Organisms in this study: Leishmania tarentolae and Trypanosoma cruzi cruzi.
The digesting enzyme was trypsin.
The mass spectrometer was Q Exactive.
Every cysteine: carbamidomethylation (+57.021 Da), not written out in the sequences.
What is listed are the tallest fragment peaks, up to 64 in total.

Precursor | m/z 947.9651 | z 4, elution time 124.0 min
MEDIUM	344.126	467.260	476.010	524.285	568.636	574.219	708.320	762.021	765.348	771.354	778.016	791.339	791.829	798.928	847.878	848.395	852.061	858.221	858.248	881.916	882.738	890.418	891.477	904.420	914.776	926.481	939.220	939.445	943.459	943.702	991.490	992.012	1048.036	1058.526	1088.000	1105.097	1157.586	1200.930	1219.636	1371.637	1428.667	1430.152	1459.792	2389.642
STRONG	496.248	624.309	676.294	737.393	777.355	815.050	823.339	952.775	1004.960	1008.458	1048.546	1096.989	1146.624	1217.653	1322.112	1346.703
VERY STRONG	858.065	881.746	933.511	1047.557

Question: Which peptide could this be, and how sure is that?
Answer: STMTMRN[Deamidated]GKPMDTELLSNPSHLEAVNPVLQGYTR
Confidence: confident, 98%
Runners-up: -

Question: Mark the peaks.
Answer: 344.13 [PMD internal] | 467.26 [y8++] | 496.25 [y4] | 524.29 [y9++] | 574.22 [PMDTE internal] | 624.31 [y5] | 676.29 [b12++] | 708.32 [b6] | 737.39 [y6] | 777.36 [b21+++] | 791.34 [b14++] | 798.93 [y14++] | 815.05 [b22+++] | 823.34 [b7] | 847.88 [b15++] | 858.07 [b23+++] | 881.75 [b24+++] | 904.42 [b16++] | 914.78 [b25+++] | 933.51 [y8] | 943.46 [precursor-H2O++++] | 943.70 [precursor-NH3++++] | 952.78 [b26+++] | 1004.96 [b18++] | 1008.46 [b9] | 1047.56 [y9] | 1048.04 [y19++] | 1048.55 [y19++ M+1] | 1088.00 [b20-H2O++] | 1096.99 [b20++] | 1146.62 [y10] | 1200.93 [y32+++] | 1217.65 [y11] | 1219.64 [y22++] | 1322.11 [b24++] | 1346.70 [y12] | 1371.64 [b25++] | 1428.67 [b26++] | 1459.79 [y13]

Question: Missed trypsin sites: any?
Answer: The peptide has 1, after R6.

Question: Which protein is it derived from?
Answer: oxoglutarate dehydrogenase (succinyl-transferring) (C3747_85g203, A0A2V2WJP5, Trypanosoma cruzi), residues 359 to 392; the same sequence is also encoded elsewhere (other genes: 3).